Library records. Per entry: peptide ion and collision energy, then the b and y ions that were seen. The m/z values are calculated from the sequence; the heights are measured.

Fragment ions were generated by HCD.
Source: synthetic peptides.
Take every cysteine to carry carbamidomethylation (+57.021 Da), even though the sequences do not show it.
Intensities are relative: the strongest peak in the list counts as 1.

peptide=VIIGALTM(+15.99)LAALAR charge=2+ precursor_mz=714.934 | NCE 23
608.858;1.00 "y12++"
213.160;0.40 "b2"
862.482;0.31 "y8"
1103.624;0.28 "y11"
430.277;0.25 "y4"
454.302;0.22 "b5"
246.156;0.19 "y2"
975.566;0.18 "y9"
1216.708;0.15 "y12"
567.386;0.15 "b6"
359.240;0.13 "y3"
326.244;0.13 "b3"
501.314;0.13 "y5"
761.434;0.11 "y7"
175.119;0.10 "y1"
614.398;0.09 "y6"
999.591;0.09 "b10"
1046.603;0.08 "y10"
383.265;0.07 "b4"
552.316;0.06 "y11++"
1070.628;0.06 "b11"
928.554;0.05 "b9"
668.434;0.04 "b7"
1183.712;0.04 "b12"
665.400;0.04 "y13++"
815.470;0.03 "b8"
1254.749;0.02 "b13"
523.805;0.02 "y10++"
488.286;0.02 "y9++"
431.744;0.01 "y8++"

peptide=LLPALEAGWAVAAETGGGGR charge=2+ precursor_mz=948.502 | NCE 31
1188.576;1.00 "y13"
945.475;0.96 "y11"
775.369;0.85 "y9"
835.418;0.74 "y18++"
1259.613;0.74 "y14"
874.438;0.67 "y10"
1388.655;0.59 "y15"
704.332;0.43 "y8"
1131.554;0.41 "y12"
504.252;0.26 "y6"
1501.739;0.23 "y16"
1669.829;0.23 "y18"
633.295;0.23 "y7"
395.265;0.21 "b4"
227.175;0.11 "b2"
508.349;0.10 "b5"
951.530;0.10 "b9"
175.119;0.09 "y1"
891.960;0.09 "y19++"
708.429;0.08 "b7"
403.205;0.08 "y5"
324.228;0.08 "b3"
1572.776;0.08 "y17"
751.373;0.07 "y16++"
637.392;0.07 "b6"

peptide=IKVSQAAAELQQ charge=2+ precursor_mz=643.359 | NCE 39
147.076;1.00 "y1"
898.499;0.26 "b9"
242.186;0.17 "b2"
769.457;0.16 "b8"
698.420;0.14 "b7"
275.135;0.14 "y2"
341.255;0.12 "b3"
627.382;0.10 "b6"
556.345;0.04 "b5"
349.713;0.04 "b7++"
1011.583;0.04 "b10"
388.219;0.03 "y3"
428.287;0.02 "b4"
1139.642;0.01 "b11"
449.753;0.01 "b9++"
570.325;0.01 "b11++"

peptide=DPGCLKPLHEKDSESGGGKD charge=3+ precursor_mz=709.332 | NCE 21
671.318;1.00 "b6"
848.929;0.02 "y16++"
638.329;0.02 "b11++"
695.843;0.01 "b12++"
736.311;0.01 "y8"
574.282;0.01 "b10++"
803.880;0.01 "b14++"
851.338;0.01 "y9"
728.339;0.01 "y14++"
792.387;0.01 "y15++"
957.455;0.01 "y18++"
509.761;0.01 "b9++"
554.741;0.01 "y11++"
932.928;0.01 "b18++"
520.236;0.01 "y6"
875.907;0.01 "b16++"
490.220;0.01 "y10++"
430.139;0.01 "b4"
979.433;0.01 "y10"
543.223;0.01 "b5"
213.087;0.01 "b2"
262.140;0.01 "y2"

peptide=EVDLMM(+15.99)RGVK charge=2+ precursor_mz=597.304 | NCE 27
965.491;1.00 "y8"
483.249;0.92 "y8++"
425.736;0.80 "y7++"
147.113;0.77 "y1"
737.380;0.60 "y6"
1047.496;0.52 "b9"
532.783;0.47 "y9++"
229.118;0.45 "b2"
344.145;0.43 "b3"
606.339;0.37 "y5"
850.464;0.34 "y7"
457.229;0.15 "b4"
459.304;0.12 "y4"
474.717;0.11 "b8++"
303.203;0.10 "y3"
246.181;0.06 "y2"
524.252;0.06 "b9++"
891.406;0.06 "b7"
369.193;0.05 "y6++"

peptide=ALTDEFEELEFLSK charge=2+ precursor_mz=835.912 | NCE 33
185.128;1.00 "b2"
494.297;0.68 "y4"
234.145;0.67 "y2"
1141.578;0.60 "y9"
994.509;0.55 "y8"
865.467;0.53 "y7"
736.424;0.45 "y6"
623.340;0.43 "y5"
347.229;0.40 "y3"
147.113;0.32 "y1"
1486.695;0.29 "y12"
1385.647;0.23 "y11"
530.246;0.17 "b5"
286.176;0.14 "b3"

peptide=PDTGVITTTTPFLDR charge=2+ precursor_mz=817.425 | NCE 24
1051.542;1.00 "y9"
1164.626;0.98 "y10"
583.309;0.55 "b6"
950.494;0.54 "y8"
470.225;0.51 "b5"
849.446;0.40 "y7"
647.351;0.36 "y5"
785.404;0.30 "b8"
748.399;0.28 "y6"
314.135;0.23 "b3"
213.087;0.20 "b2"
684.356;0.17 "b7"
1320.716;0.17 "y12"
175.119;0.13 "y1"
987.499;0.13 "b10"
371.156;0.12 "b4"

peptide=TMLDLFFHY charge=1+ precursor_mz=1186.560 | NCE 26
1005.486;1.00 "b8"
319.140;0.93 "y2"
466.208;0.76 "y3"
613.277;0.42 "y4"
726.361;0.39 "y5"
868.427;0.36 "b7"
721.359;0.33 "b6"
841.388;0.15 "y6"
574.291;0.14 "b5"
954.472;0.14 "y7"
461.206;0.14 "b4"
233.095;0.03 "b2"
1085.512;0.02 "y8"
346.180;0.01 "b3"